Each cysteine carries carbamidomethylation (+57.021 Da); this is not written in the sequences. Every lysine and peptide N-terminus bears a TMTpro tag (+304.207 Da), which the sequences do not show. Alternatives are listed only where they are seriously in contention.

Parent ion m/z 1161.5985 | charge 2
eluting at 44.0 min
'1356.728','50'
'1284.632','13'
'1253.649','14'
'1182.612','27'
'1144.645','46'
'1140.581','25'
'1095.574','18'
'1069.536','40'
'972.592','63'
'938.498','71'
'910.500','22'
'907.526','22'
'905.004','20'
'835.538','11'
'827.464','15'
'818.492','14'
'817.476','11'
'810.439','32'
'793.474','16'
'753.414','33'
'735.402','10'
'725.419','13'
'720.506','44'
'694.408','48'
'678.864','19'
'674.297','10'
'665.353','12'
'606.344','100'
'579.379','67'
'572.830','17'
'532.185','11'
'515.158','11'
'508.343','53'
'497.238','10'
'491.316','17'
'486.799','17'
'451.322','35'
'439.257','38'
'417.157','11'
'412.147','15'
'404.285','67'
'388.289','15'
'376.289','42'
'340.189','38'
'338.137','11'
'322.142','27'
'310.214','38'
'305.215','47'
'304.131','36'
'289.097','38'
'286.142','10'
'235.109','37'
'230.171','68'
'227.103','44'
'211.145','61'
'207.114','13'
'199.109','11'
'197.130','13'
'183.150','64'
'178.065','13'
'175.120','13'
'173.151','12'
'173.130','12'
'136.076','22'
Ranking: {"VSDFGQMASGMNVDAGK": "almost certain, 99%"}
Mods: only the fixed ones | Molecular formula: C86[13C]14H162N22[15N]4O32S2 | Calculated monoisotopic mass: 2321.1641 Da | Protein match: Microtubule-associated protein 2 (Map2, P20357) | Residues: 1056-1072 | Precursor neutral mass: 2321.182 Da | Stretches of unproven order: none
Marked peaks: 606.344 [b3] | 938.498 [b6] | 579.379 [y3] | 404.285 [b1] | 508.343 [y2] | 694.408 [y4] | 305.215 [cleaved tag] | 376.289 [a1] | 1069.536 [b7] | 451.322 [y1] | 753.414 [b4] | 810.439 [b5] | 1182.612 [y9] | 1140.581 [b8] | 910.500 [a6] | 907.526 [y6] | 1095.574 [y8] | 491.316 [b2] | 793.474 [y5] | 1253.649 [y10] | 725.419 [a4] | 1284.632 [b10] | 735.402 [b4-H2O] | 286.142 [internal-VDA]

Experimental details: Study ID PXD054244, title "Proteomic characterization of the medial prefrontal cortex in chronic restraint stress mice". The sample comes from Mus musculus. The sample: material: medial prefrontal cortex. Enzyme used for proteolysis: trypsin. Data acquired on Orbitrap Fusion Lumos.